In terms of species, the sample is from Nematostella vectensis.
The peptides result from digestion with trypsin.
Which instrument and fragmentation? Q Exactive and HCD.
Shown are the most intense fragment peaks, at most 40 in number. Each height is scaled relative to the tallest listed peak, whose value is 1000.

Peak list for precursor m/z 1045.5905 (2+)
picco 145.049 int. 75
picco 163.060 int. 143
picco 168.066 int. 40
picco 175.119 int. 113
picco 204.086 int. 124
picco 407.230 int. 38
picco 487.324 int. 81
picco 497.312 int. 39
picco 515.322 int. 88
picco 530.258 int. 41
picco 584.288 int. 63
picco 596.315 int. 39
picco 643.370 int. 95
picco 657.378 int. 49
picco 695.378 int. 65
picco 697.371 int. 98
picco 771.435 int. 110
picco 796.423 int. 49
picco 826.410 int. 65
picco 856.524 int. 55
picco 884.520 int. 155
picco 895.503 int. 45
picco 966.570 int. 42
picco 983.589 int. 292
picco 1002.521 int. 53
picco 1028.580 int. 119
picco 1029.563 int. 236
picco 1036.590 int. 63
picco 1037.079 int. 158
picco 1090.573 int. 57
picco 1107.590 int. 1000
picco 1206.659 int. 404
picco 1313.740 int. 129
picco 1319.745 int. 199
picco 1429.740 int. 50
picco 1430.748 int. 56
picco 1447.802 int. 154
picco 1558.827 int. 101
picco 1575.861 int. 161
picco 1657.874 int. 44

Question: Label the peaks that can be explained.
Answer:
175.119 y1+
584.288 y5+
697.371 y6+
826.410 y7+
1107.590 y10+
1206.659 y11+
1319.745 y12+
1447.802 y13+
1575.861 y14+
515.322 b5+
771.435 b7+
884.520 b8+
983.589 b9+
1090.573 y10-NH3+
1558.827 y14-NH3+
497.312 b5-H2O+
966.570 b9-NH3+
487.324 a5+
856.524 a8+
1036.590 prec-H2O++
1037.079 prec-NH3++

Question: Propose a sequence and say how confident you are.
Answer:
- KISSVQQIVPALELANSHR 0.99